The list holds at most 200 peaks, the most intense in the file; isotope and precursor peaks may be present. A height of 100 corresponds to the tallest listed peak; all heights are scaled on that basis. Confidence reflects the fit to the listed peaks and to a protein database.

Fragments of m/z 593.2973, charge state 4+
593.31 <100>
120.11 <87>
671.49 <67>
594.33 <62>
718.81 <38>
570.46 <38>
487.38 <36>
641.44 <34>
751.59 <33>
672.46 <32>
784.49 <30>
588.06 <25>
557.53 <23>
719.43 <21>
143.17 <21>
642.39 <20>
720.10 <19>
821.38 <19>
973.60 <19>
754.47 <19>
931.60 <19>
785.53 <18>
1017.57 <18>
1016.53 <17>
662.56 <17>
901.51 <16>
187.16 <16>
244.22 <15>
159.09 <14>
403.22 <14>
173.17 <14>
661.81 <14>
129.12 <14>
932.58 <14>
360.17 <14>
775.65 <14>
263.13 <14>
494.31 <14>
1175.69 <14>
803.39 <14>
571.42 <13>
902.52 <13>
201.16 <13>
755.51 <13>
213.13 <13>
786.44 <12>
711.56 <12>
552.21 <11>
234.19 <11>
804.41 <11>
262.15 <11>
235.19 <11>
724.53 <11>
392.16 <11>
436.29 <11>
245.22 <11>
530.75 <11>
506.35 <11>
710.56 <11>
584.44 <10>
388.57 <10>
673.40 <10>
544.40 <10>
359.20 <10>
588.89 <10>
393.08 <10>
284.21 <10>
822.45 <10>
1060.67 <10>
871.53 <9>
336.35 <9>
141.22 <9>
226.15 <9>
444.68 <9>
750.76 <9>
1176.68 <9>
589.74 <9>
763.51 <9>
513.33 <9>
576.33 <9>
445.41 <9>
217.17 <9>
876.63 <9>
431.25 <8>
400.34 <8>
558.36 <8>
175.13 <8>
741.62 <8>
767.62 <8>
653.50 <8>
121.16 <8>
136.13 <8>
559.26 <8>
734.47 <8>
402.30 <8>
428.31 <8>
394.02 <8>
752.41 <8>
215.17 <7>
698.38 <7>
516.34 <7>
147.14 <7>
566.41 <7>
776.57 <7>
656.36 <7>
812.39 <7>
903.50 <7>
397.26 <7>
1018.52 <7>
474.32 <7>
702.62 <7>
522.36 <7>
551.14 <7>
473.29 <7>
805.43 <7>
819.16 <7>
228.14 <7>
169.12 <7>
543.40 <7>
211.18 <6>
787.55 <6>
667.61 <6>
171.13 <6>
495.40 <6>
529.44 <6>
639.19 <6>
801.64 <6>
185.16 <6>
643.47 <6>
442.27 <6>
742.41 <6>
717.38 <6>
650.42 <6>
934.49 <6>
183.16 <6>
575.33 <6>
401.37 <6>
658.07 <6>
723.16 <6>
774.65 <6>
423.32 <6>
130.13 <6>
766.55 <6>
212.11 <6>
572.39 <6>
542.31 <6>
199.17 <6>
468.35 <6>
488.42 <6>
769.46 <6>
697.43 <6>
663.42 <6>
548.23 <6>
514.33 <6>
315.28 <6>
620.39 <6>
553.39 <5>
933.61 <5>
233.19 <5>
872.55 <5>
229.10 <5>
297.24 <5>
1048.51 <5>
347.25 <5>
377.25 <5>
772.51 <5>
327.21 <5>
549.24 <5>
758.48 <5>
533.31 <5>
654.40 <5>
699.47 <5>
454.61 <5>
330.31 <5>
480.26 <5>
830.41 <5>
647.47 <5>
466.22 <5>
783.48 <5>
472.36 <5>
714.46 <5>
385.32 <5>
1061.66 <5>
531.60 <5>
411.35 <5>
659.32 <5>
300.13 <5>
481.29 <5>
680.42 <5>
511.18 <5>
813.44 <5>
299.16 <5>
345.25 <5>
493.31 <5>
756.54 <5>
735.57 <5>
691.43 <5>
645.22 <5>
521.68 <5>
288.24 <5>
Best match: FDKDNGGSLNFDEFLTGLRPK, 0.99
Chemical formula: C106H160N28O34; Precursor mass error: -2.1 ppm; Matched intensity: 26%; Backbone bonds with an ion: 16 of 20; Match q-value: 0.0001; Species: Exaiptasia diaphana; Measured neutral mass: 2369.160 Da; Residues the ladder does not order: F1-D2, K3-D4, G6-S8
Peak labels: 147.14 [y1], 244.22 [y2], 400.34 [y3], 513.33 [y4], 570.46 [y5], 671.49 [y6], 784.49 [y7], 931.60 [y8], 1060.67 [y9], 1175.69 [y10], 661.81 [y11^2+], 718.81 [y12^2+], 775.65 [y13^2+], 263.13 [b2], 506.35 [b4], 620.39 [b5], 821.38 [b8], 934.49 [b9], 1048.51 [b10], 129.12 [y1-18], 226.15 [y2-18], 803.39 [b8-18], 120.11 [imm F], 571.42 [y5 isotope], 672.46 [y6 isotope], 785.53 [y7 isotope], 822.45 [b8 isotope], 932.58 [y8 isotope], 1061.66 [y9 isotope], 1176.68 [y10 isotope]

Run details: In terms of species, the sample is from Exaiptasia diaphana. Sample details: material: host tissue fraction (symbionts removed). Digestion protease: trypsin. Mass spectrometer Orbitrap Fusion Lumos, fragmentation HCD. Fragment masses are of low resolution, good to about 0.5 m/z.